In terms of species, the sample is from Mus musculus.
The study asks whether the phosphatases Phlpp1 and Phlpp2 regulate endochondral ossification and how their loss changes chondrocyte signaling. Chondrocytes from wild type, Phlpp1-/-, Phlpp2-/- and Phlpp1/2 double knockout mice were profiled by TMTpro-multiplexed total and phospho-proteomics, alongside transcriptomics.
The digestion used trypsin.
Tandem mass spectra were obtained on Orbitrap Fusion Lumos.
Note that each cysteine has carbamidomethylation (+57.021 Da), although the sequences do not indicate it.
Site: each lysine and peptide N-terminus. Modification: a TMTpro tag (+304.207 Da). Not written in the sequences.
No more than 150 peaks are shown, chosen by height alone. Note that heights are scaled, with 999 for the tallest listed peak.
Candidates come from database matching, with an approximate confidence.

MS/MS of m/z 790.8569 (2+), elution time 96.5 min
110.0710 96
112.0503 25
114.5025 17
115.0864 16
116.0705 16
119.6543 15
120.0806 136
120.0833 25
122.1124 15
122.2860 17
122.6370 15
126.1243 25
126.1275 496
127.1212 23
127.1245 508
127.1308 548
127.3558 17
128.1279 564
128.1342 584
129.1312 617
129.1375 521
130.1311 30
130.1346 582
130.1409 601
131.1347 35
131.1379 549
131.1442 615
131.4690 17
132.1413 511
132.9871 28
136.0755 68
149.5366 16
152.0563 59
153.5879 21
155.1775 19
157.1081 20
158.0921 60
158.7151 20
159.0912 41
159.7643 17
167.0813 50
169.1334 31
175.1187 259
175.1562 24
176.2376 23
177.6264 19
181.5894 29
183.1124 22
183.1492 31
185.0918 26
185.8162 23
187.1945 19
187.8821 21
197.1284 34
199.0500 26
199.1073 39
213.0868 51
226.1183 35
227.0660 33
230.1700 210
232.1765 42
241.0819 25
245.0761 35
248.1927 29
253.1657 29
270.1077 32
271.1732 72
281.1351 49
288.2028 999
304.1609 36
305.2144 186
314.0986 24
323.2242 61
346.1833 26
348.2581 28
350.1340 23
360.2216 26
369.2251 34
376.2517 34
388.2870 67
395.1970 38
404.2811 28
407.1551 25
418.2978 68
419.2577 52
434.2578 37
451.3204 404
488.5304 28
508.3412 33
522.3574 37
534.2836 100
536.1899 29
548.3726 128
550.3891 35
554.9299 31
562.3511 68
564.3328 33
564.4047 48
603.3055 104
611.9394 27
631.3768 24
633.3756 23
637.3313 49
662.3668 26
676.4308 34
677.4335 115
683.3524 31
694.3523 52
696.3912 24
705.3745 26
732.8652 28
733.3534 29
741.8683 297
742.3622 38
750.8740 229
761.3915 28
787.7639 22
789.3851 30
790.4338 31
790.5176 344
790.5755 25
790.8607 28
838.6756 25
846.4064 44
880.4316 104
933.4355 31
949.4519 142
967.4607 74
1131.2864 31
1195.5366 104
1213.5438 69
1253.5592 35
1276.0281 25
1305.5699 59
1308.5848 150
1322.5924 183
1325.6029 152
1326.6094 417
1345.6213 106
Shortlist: {"NDS[Phospho]WGSFDLR": 0.99}
Molecular formula: C60[13C]7H99N16[15N]2O24P; Cleavages seen: 7 of 9; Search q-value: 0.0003; Source protein: FMR1-interacting protein NUFIP2 (Nufip2, Q5F2E7); Position in protein: 647-656; Organism: Mus musculus; Neutral mass: 1579.699 Da; Order not shown by the fragments: S6-D8
Peaks accounted for: 120.0806 = F immonium, 126.1243 = reporter ion, 126.1275 = reporter ion, 127.1212 = reporter ion, 127.1245 = reporter ion, 127.1308 = reporter ion, 128.1279 = reporter ion, 128.1342 = reporter ion, 129.1312 = reporter ion, 129.1375 = reporter ion, 130.1311 = reporter ion, 130.1346 = reporter ion, 130.1409 = reporter ion, 131.1347 = reporter ion, 131.1379 = reporter ion, 131.1442 = reporter ion, 132.1413 = reporter ion, 157.1081 = y1-H2O, 158.0921 = y1-NH3, 159.0912 = W immonium, 175.1187 = y1, 271.1732 = y2-NH3, 288.2028 = y2, 305.2144 = tag ion, 350.1340 = int. SFD, 407.1551 = int. GSFD, 419.2577 = b1, 534.2836 = b2, 603.3055 = b3-H3PO4, 637.3313 = y5, 694.3523 = y6, 741.8683 = precursor-H3PO4(2+), 790.8607 = precursor(2+), 846.4064 = b5-H3PO4, 880.4316 = y7, 933.4355 = b6-H3PO4, 949.4519 = y8-H3PO4, 1195.5366 = b8-H3PO4